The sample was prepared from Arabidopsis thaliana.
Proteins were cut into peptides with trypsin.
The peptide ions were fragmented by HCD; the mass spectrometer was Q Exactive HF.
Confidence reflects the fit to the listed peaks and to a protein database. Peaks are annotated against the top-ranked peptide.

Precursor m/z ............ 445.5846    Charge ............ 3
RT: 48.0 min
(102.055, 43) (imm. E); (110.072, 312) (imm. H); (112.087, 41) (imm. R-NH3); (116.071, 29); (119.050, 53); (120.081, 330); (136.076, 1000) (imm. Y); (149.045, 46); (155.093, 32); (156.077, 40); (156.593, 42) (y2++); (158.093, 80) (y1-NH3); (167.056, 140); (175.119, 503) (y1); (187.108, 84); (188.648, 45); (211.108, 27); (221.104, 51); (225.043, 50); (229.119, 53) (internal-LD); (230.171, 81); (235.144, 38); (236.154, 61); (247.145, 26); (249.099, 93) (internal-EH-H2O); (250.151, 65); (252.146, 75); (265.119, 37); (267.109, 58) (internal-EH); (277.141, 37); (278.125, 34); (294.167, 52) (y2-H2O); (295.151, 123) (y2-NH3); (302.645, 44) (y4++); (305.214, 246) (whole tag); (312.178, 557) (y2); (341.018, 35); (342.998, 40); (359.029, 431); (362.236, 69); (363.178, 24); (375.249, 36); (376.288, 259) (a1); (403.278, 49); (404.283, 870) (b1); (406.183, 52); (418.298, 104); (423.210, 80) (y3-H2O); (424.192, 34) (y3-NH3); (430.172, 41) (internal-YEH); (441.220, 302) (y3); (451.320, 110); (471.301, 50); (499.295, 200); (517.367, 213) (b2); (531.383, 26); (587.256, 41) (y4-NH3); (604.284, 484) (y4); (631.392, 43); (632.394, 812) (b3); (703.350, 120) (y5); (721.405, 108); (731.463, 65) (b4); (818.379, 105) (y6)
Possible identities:
#1 (+304.21)-VLDVYEHR, firm, 99%
Modifications: a TMTpro tag on the N-terminus; Chemical formula: C54[13C]7H96N14[15N]2O17; Mass error: +0.4 ppm; Explained intensity: 71%; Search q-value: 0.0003; Observed mass: 1333.732 Da